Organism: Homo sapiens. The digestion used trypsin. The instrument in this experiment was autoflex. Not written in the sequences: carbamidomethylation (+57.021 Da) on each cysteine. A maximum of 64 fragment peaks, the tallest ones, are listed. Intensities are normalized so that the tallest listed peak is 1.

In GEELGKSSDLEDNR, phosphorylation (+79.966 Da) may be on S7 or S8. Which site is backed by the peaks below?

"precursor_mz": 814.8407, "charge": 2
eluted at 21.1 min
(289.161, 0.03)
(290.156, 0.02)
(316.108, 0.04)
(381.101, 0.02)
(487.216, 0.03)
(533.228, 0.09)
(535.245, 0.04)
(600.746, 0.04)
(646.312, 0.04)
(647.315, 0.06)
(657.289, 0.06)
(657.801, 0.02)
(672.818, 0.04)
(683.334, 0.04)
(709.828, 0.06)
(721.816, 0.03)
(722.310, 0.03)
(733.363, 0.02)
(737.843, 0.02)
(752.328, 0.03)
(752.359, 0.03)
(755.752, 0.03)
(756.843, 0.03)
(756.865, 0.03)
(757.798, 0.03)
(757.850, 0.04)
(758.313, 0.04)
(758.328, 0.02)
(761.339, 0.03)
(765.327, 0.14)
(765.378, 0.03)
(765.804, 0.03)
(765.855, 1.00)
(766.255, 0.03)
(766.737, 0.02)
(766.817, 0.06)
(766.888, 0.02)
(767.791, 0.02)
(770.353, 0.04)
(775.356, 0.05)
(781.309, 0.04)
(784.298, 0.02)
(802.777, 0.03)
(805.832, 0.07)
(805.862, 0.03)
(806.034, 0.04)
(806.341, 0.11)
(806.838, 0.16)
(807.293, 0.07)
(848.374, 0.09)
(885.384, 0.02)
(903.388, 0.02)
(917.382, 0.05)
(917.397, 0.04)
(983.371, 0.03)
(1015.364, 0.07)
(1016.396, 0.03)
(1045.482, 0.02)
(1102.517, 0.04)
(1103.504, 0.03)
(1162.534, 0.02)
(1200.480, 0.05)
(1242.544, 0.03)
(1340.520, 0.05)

Agreement with b(7) at 781.309 and y(7) at 848.374 is found for S7 but not for S8. The location is S7: GEELGKS(ph)SDLEDNR.

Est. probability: 0.98
Peak labels: 289.161 is y(2), 533.228 is y(4), 646.312 is y(5), 761.339 is y(6), 848.374 is y(7), 1015.364 is y(8), 1200.480 is y(10), 600.746 is y(10)²⁺, 657.289 is y(11)²⁺, 721.816 is y(12)²⁺, 316.108 is b(3), 781.309 is b(7), 983.371 is b(9), 1340.520 is b(12), 917.397 is y(8)-H3PO4, 1045.482 is y(9)-H3PO4, 1102.517 is y(10)-H3PO4, 672.818 is y(12)-H3PO4²⁺, 683.334 is b(7)-H3PO4, 885.384 is b(9)-H3PO4, 1242.544 is b(12)-H3PO4, 765.855 is p-H3PO4²⁺, 805.832 is p-H2O²⁺, 806.341 is p-H2O²⁺ M+1, 806.838 is p-H2O²⁺ M+2